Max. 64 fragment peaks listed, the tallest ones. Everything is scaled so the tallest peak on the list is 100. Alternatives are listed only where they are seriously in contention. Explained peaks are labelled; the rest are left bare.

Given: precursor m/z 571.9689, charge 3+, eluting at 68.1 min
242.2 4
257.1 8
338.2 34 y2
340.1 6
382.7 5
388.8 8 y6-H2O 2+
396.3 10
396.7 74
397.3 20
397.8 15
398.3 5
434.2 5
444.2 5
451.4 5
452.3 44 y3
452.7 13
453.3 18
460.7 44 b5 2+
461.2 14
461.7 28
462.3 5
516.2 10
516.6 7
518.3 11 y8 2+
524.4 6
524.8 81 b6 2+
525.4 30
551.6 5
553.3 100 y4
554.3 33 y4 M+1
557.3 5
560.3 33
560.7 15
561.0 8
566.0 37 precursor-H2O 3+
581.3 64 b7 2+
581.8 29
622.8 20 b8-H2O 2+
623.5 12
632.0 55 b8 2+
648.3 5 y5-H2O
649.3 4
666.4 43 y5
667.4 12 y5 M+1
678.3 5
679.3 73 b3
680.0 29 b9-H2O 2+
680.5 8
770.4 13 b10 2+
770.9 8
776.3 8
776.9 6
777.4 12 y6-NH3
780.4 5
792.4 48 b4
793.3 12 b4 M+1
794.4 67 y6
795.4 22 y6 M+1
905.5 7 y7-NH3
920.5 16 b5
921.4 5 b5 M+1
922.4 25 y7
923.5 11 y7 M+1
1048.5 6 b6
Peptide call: [TMTpro]-EMNIQQLTNYR - 0.99
PTMs: a TMTpro tag on the N-terminus; Calculated monoisotopic mass: 1712.8840 Da; Error: +0.5 ppm; Cleavages seen: 8 of 10; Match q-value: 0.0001; Protein: Calretinin (CALB2, P22676); Measured neutral mass: 1712.885 Da

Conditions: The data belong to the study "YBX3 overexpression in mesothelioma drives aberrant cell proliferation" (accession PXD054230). Origin (species): Homo sapiens. Sample conditions: material: cultured cells; mixed conditions: mesothelioma patient-derived cell lines 7T, 8T, 13T and healthy primary control cells. The proteins were cleaved with trypsin. Spectra were acquired by CID fragmentation; the instrument was Orbitrap Fusion Lumos. Fragment masses are of low resolution, good to about 0.5 m/z.